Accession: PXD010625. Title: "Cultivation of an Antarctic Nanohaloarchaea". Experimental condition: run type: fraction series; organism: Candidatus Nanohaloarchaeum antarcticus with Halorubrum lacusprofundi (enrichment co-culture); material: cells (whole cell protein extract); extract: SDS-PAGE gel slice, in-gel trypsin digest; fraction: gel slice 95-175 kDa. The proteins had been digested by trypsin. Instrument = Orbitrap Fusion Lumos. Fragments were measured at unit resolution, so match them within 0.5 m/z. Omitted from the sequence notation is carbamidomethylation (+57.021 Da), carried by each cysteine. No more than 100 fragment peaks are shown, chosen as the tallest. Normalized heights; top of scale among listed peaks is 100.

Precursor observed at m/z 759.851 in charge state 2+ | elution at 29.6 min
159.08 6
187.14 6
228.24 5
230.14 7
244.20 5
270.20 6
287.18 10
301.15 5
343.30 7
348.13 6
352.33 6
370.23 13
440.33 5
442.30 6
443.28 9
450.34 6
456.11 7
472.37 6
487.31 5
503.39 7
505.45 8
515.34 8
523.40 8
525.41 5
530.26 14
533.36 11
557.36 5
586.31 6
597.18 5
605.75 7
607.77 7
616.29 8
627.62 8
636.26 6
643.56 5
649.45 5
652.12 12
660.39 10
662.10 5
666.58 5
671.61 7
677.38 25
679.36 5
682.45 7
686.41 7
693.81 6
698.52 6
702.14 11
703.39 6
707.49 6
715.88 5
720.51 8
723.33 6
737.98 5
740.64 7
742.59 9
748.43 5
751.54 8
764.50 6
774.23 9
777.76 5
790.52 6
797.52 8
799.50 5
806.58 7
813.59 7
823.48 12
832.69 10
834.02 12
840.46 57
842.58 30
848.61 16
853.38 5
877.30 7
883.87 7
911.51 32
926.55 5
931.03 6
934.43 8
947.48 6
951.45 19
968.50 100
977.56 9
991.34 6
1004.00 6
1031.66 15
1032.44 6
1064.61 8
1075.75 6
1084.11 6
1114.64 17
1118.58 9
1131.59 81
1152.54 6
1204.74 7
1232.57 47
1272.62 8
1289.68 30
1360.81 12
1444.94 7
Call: SAAGTYGAYFSRPGN
Probability: 99%
PTMs: none
Molecular formula: C67H95N19O22
Intensity explained: 48%
Bond coverage: 10 of 14
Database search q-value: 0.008
Precursor neutral mass: 1517.687 Da
Fragment matches: 159.08 (b2); 230.14 (b3); 287.18 (y3 or b4); 370.23 (b5-H2O); 443.28 (y4); 530.26 (y5); 533.36 (b6-H2O); 660.39 (y6-NH3); 677.38 (y6); 679.36 (b8); 823.48 (y7-NH3); 840.46 (y7); 911.51 (y8); 951.45 (y9-NH3); 968.50 (y9); 1114.64 (y10-NH3); 1131.59 (y10); 1232.57 (y11); 1272.62 (y12-NH3); 1289.68 (y12); 1360.81 (y13)